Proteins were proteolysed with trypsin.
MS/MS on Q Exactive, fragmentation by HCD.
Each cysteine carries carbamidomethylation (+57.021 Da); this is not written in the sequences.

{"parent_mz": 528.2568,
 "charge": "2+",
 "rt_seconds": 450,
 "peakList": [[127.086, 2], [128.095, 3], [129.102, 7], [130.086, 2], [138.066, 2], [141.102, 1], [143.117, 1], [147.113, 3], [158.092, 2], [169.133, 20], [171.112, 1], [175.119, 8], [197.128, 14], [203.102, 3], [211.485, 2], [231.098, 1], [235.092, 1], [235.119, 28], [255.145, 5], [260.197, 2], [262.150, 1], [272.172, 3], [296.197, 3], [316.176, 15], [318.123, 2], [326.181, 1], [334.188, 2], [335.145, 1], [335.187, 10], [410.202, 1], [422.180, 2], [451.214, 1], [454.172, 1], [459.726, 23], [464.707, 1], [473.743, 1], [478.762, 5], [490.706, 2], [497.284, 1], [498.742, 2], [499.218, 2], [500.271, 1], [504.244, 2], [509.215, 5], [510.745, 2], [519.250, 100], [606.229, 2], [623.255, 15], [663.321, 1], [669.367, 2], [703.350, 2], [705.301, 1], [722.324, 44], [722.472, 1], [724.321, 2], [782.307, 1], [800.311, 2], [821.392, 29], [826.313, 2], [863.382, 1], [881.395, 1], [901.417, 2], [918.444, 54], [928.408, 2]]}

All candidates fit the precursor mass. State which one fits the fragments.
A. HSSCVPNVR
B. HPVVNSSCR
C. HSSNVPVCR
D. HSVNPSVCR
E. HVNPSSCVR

It's B: HPVVNSSCR. Matched b and y ion counts: 4 for A, 12 for B, 5 for C, 5 for D and 4 for E.

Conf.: 0.99
What each peak is: 175.119 y1; 335.145 y2; 422.180 y3; 509.215 y4; 623.255 y5; 722.324 y6; 821.392 y7; 918.444 y8; 459.726 y8^2; 235.119 b2; 334.188 b3; 881.395 b8; 158.092 y1-NH3; 318.123 y2-NH3; 606.229 y5-NH3; 705.301 y6-NH3; 901.417 y8-NH3; 451.214 y8-NH3^2; 316.176 b3-H2O; 703.350 b7-H2O; 863.382 b8-H2O; 519.250 parent-H2O^2; 169.133 PV-CO internal; 197.128 PV internal; 296.197 PVV internal